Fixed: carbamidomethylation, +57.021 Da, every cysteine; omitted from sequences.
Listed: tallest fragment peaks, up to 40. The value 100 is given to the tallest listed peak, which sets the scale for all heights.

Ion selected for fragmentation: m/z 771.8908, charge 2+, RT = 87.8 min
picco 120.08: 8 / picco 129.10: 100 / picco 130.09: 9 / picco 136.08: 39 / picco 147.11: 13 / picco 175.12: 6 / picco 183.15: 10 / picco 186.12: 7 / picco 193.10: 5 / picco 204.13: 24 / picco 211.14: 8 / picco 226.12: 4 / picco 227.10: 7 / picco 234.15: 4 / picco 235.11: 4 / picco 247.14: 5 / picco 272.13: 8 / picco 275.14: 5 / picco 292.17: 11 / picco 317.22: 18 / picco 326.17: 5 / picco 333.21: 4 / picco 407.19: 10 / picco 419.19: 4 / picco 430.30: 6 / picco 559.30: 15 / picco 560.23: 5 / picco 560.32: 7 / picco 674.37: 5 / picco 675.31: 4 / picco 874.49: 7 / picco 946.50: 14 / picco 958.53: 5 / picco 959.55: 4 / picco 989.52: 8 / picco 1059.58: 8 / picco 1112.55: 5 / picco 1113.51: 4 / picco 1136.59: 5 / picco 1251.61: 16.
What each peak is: 147.11 [y1 +K] | 204.13 [y2 +G] | 317.22 [y3 +L] | 430.30 [y4 +I] | 674.37 [y6 +DE] | 874.49 [y8 +TV] | 989.52 [y9 +D] | 1136.59 [y10 +F] | 1251.61 [y11 +D] | 292.17 [b2 +YK] | 407.19 [b3 +D] | 129.10 [y1-H2O] | 130.09 [y1-NH3] | 186.12 [y2-H2O] | 275.14 [b2-NH3] | 120.08 [immonium F] | 136.08 [immonium Y]
Candidate: YKDFDTVDEILGK
Confidence in the match: high
Close rivals: -
Modified residues: none
Molecular formula: C70H107N15O24
Calculated monoisotopic mass: 1541.7613 Da
Error: +3.7 ppm
Share of listed intensity explained: 66%
Bonds covered: 9 of 12

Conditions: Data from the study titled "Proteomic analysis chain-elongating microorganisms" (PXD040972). Sample details: organism: Clostridium kluyveri-dominated enrichment culture; material: cell pellet; medium: mineral medium. The peptides come from proteins digested with trypsin. MS2 spectra: HCD, acquired on Q Exactive.